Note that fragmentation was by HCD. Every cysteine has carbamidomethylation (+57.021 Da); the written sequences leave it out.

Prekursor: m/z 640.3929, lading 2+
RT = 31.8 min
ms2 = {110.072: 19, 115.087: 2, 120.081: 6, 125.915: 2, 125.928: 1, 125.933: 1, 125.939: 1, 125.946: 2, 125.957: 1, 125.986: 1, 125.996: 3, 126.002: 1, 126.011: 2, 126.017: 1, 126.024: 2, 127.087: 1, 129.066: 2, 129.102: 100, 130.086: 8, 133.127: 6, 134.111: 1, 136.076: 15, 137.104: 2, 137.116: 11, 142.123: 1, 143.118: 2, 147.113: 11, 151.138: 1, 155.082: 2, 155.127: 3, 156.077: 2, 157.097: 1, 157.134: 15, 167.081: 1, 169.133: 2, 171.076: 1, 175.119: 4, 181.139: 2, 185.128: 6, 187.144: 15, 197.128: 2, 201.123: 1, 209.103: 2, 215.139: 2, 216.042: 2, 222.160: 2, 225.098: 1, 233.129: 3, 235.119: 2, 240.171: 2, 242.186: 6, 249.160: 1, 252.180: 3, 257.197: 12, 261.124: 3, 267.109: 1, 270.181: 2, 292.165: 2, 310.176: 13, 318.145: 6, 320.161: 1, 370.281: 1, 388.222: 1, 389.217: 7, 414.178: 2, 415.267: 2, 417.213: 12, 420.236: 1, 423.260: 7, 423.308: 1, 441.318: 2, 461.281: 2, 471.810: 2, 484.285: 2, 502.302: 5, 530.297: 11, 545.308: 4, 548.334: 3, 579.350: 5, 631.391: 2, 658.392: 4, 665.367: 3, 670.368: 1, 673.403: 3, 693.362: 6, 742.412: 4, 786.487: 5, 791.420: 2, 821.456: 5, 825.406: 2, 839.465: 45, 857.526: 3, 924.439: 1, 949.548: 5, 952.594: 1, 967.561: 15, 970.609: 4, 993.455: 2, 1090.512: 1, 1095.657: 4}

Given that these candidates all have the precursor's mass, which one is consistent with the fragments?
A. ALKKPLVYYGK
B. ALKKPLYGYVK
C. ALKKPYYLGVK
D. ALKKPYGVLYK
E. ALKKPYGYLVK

D.

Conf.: 0.99
Annotation: y1-H2O (129.10); y7 (839.47); Y immonium (136.08); a2 (157.13); y8 (967.56); y2 (310.18); PYGV internal (417.21); y1 (147.11); PYGVL internal (530.30); y1-NH3 (130.09); y3 (423.26); KPY internal (389.22); b2 (185.13); PYGVLY internal (693.36); PYG internal (318.15); y5 (579.35); y9 (1095.66); y6 (742.41); b9 (970.61); y9++ (548.33); b8 (857.53); y2-H2O (292.17); b4 (441.32); precursor-H2O++ (631.39); y8++ (484.29); GVL internal (270.18); LKK internal (370.28); y7++ (420.24); b9-H2O (952.59); YGV internal (320.16); b4-H2O (423.31)